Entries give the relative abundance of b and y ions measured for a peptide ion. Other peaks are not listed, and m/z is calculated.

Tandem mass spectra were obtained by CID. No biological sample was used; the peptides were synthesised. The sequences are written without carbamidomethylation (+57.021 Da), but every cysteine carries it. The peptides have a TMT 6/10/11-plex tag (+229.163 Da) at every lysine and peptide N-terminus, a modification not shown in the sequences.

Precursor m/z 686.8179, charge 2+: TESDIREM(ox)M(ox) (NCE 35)
331.218 1 b1
460.260 4 b2
466.256 3 b6(2+)
530.777 4 b7(2+)
604.295 7 b8(2+)
662.319 100 b4
711.316 49 y5
775.404 3 b5
913.375 4 y7
1042.418 1 y8

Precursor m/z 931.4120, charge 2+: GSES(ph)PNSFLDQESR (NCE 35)
262.151 1 y2
287.192 2 b1
374.224 4 b2
391.194 1 y3
503.266 19 b3
519.252 45 y4
634.279 7 y5
670.265 4 b4
747.363 8 y6
767.317 3 b5
881.360 8 b6
894.432 11 y7
981.464 10 y8
1095.506 3 y9
1192.559 100 y10
1228.545 7 b9
1343.572 25 b10
1359.558 5 y11
1471.630 2 b11
1600.673 4 b12
1687.705 1 b13

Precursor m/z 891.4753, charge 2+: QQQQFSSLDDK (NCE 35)
358.229 16 b1
376.276 80 y1
486.287 17 b2
491.303 61 y2
606.330 17 y3
614.346 21 b3
719.414 10 y4
742.405 44 b4
806.446 21 y5
893.478 2 y6
976.505 20 b6
1040.546 36 y7
1063.537 11 b7
1168.605 13 y8
1176.621 12 b8
1291.648 94 b9
1296.663 11 y9
1406.675 100 b10
1424.722 19 y10

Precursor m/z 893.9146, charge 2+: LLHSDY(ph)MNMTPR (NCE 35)
272.172 7 y2
343.254 30 b1
373.219 6 y3
456.338 43 b2
504.260 6 y4
519.747 1 b6(2+)
585.267 3 b7(2+)
593.397 26 b3
618.303 5 y5
642.288 8 b8(2+)
666.249 3 y10(2+)
680.429 10 b4
707.809 4 b9(2+)
722.791 3 y11(2+)
749.343 11 y6
758.332 2 b10(2+)
795.456 100 b5
806.859 10 b11(2+)
992.373 50 y7
1038.486 4 b6
1107.400 12 y8
1169.526 5 b7
1194.432 34 y9
1283.569 8 b8
1331.491 37 y10
1414.610 14 b9
1444.575 21 y11
1515.657 4 b10
1612.710 8 b11

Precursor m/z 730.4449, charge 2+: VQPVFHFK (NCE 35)
329.239 41 b1
376.276 27 y1
404.239 2 y4(2+)
457.297 57 b2
469.276 2 b6(2+)
502.300 6 y6(2+)
523.344 45 y2
542.811 3 b7(2+)
554.350 4 b3
653.418 31 b4
660.403 32 y3
800.487 23 b5
807.471 28 y4
906.540 7 y5
937.546 25 b6
1003.593 100 y6
1084.614 12 b7
1131.651 14 y7

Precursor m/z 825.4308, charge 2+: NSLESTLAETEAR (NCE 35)
246.156 28 y2
344.213 24 b1
375.199 6 y3
395.209 1 y7(2+)
431.245 37 b2
445.733 7 y8(2+)
476.246 51 y4
489.249 1 y9(2+)
544.329 45 b3
605.289 14 y5
673.372 92 b4
676.326 27 y6
760.404 27 b5
789.410 25 y7
861.452 36 b6
890.458 19 y8
974.536 47 b7
977.490 95 y9
1045.573 50 b8
1106.532 100 y10
1174.615 71 b9
1219.616 31 y11
1275.663 16 b10
1306.649 44 y12
1404.706 54 b11
1475.743 32 b12

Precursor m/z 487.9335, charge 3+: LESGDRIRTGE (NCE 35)
148.060 2 y1
205.082 5 y2
288.161 2 y5(2+)
306.130 5 y3
343.254 18 b1
366.212 89 y6(2+)
423.725 5 y7(2+)
444.243 41 b6(2+)
452.236 7 y8(2+)
462.231 25 y4
472.297 100 b2
495.752 80 y9(2+)
500.785 5 b7(2+)
559.329 11 b3
560.273 11 y10(2+)
575.315 30 y5
578.835 2 b8(2+)
616.350 16 b4
731.377 52 b5

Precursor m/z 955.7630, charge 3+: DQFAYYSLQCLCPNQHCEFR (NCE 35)
322.187 7 y2
451.230 4 y3
473.256 7 b2
544.241 33 y8(2+)
611.261 19 y4
620.324 11 b3
624.256 11 y9(2+)
680.798 4 y10(2+)
691.361 33 b4
748.320 26 y5
760.813 15 y11(2+)
824.843 4 y12(2+)
854.425 52 b5
876.378 15 y6
881.385 11 y13(2+)
924.901 70 y14(2+)
990.421 7 y7
1006.432 11 y15(2+)
1017.488 33 b6
1087.474 100 y8
1104.520 19 b7
1123.482 7 y17(2+)
1128.014 11 b16(2+)
1208.030 4 b17(2+)
1217.604 15 b8
1247.504 37 y9
1261.046 4 y19(2+)
1272.551 15 b18(2+)
1345.663 26 b9
1360.589 11 y10
1505.693 4 b10
1520.619 11 y11
1618.777 7 b11
1778.808 11 b12

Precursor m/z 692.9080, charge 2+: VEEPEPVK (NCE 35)
329.239 20 b1
376.276 32 y1
458.281 42 b2
475.344 3 y2
572.397 89 y3
587.324 93 b3
701.440 2 y4
798.492 100 y5
813.419 49 b5
910.472 9 b6
927.535 14 y6
1009.540 15 b7
1056.578 25 y7

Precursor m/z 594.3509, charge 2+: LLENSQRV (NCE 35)
245.143 1 y4(2+)
274.187 4 y2
343.254 37 b1
366.685 2 y6(2+)
402.246 8 y3
456.338 25 b2
489.278 6 y4
535.811 100 b7(2+)
603.321 40 y5
699.424 22 b4
732.363 20 y6
786.456 18 b5
845.448 50 y7
914.514 22 b6